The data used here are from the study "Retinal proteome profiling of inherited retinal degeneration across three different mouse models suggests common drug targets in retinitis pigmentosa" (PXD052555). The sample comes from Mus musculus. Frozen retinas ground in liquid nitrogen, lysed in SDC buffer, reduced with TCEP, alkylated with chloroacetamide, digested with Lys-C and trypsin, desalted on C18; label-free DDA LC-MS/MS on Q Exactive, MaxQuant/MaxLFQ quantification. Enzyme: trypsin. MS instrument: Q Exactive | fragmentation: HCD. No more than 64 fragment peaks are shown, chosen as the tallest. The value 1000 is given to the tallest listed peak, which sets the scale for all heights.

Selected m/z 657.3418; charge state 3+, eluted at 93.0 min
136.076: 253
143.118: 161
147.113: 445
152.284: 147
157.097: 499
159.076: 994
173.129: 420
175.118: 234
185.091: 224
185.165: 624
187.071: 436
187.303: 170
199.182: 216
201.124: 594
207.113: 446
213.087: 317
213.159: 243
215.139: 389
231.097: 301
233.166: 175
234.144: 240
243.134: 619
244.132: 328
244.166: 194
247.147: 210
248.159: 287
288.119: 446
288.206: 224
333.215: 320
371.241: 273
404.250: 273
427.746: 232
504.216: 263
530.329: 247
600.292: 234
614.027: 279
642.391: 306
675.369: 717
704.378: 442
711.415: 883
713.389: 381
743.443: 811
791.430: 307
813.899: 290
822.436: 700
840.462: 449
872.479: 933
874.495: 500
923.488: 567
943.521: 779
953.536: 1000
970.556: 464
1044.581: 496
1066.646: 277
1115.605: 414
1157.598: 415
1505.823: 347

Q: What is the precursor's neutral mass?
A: 1969.004 Da, which is the difference m/z − 1.00728 multiplied by 3.

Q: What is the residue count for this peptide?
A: The peptide has 19 residues.

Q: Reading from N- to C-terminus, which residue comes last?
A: Residue: lysine (K).

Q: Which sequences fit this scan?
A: TGETGVEETILEGHLGVTK
Reliability: secure

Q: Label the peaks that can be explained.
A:
147.113 y1
159.076 b2
248.159 y2
288.119 b3
404.250 y4
704.378 y13-H2O++
711.415 y7
713.389 y13++
791.430 y15++
822.436 y8-H2O
840.462 y8
953.536 y9
1066.646 y10

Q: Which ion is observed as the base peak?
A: m/z 953.536 is due to y9, that is, the last 9 residues (LEGHLGVTK), charge 1+.

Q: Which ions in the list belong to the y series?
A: y1, y2, y4, y7, y8, y9, y10, y13 and y15.